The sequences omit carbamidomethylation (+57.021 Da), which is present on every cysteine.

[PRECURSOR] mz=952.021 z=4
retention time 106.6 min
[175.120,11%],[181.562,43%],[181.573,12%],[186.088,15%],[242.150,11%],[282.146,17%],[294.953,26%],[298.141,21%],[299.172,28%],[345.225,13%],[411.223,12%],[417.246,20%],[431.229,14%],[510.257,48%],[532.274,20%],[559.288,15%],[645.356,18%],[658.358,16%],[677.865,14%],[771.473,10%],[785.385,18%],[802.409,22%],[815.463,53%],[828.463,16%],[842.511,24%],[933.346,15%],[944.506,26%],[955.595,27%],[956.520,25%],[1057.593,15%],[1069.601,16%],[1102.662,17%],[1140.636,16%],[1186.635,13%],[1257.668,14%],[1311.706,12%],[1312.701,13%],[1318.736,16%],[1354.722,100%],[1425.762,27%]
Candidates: {"ANIQLDFPELK(ac)PYK(ac)QVK(ac)QIAPAELEGLLDLER": "less likely"}
Measured neutral mass: 3804.055 Da
What each peak is: y1 (175.12) | y3 (417.25) | y4 (532.27) | y5 (645.36) | y7 (815.46) | y8 (944.51) | y9 (1057.59) | y10 (1186.64) | y11 (1257.67) | y12 (1354.72) | y12++ (677.87) | y13 (1425.76) | b2 (186.09) | b3 (299.17) | b7 (802.41) | b11 (1311.71) | b3-NH3 (282.15) | b7-NH3 (785.39) | int IQ (242.15) | int PAE (298.14) | int PAEL (411.22) | int K(ac)PY (431.23) | int PYK(ac)Q (559.29) | int PYK(ac)QV (658.36) | int PYK(ac)QVK(ac) (828.46) | b11 isotope (1312.70)

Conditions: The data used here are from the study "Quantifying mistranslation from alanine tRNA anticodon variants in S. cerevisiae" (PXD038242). The sample was prepared from Saccharomyces cerevisiae. Bead-beating lysis, reduction/alkylation, LysC digestion (or Sulfo-NHS acetylation plus trypsin for Lys variants), C18 stage-tip desalting; C18 nanoLC 95-min gradient, Orbitrap Eclipse data-dependent HCD MS/MS. Conditions of this sample: material: cells; medium: medium lacking leucine and uracil. For digestion, trypsin was used. Acquisition details: instrument Orbitrap Eclipse, fragmentation HCD.